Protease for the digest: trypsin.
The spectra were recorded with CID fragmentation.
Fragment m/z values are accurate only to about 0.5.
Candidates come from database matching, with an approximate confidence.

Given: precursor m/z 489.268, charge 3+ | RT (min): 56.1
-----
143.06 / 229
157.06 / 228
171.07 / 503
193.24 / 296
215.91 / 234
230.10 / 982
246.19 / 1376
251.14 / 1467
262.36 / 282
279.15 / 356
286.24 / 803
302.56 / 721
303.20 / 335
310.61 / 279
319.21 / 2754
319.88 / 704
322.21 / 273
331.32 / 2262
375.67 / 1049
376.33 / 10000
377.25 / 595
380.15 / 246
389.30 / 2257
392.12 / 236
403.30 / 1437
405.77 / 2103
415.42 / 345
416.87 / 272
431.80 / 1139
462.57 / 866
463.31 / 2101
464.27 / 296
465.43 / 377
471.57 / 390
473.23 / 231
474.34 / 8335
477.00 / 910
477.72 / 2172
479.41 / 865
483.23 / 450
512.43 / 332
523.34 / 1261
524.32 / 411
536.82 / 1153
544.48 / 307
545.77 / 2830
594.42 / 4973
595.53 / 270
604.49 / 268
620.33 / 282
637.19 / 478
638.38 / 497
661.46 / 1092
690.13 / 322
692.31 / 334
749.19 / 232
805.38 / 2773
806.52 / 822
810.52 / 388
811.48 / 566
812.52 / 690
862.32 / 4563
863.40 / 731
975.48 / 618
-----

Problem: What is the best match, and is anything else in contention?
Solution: DYYHILGIDK(tmt)
Probability: 0.99
Also possible: none

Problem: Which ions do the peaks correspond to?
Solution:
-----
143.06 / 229 ?
157.06 / 228 ?
171.07 / 503 ?
193.24 / 296 ?
215.91 / 234 ?
230.10 / 982 ?
246.19 / 1376 y_2^2
251.14 / 1467 a_2
262.36 / 282 ?
279.15 / 356 b_2
286.24 / 803 ?
302.56 / 721 ?
303.20 / 335 ?
310.61 / 279 ?
319.21 / 2754 ?
319.88 / 704 ?
322.21 / 273 ?
331.32 / 2262 y_4^2
375.67 / 1049 ?
376.33 / 10000 y_1
377.25 / 595 y_1+i
380.15 / 246 ?
389.30 / 2257 ?
392.12 / 236 ?
403.30 / 1437 b_6^2
405.77 / 2103 ?
415.42 / 345 ?
416.87 / 272 ?
431.80 / 1139 b_7^2
462.57 / 866 ?
463.31 / 2101 ?
464.27 / 296 ?
465.43 / 377 ?
471.57 / 390 ?
473.23 / 231 y_2-H2O
474.34 / 8335 y_2-NH3
477.00 / 910 ?
477.72 / 2172 ?
479.41 / 865 b_8-H2O^2
483.23 / 450 ?
512.43 / 332 ?
523.34 / 1261 ?
524.32 / 411 ?
536.82 / 1153 b_9-H2O^2
544.48 / 307 ?
545.77 / 2830 b_9^2
594.42 / 4973 y_8^2
595.53 / 270 ?
604.49 / 268 y_3
620.33 / 282 ?
637.19 / 478 ?
638.38 / 497 ?
661.46 / 1092 y_4
690.13 / 322 ?
692.31 / 334 b_5
749.19 / 232 ?
805.38 / 2773 b_6
806.52 / 822 b_6+i
810.52 / 388 ?
811.48 / 566 ?
812.52 / 690 ?
862.32 / 4563 b_7
863.40 / 731 b_7+i
975.48 / 618 b_8
-----

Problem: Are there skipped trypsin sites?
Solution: None present.

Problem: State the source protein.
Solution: DnaJ homolog subfamily B member 4 (Dnajb4, Q9D832, Mus musculus), residues 4 to 13.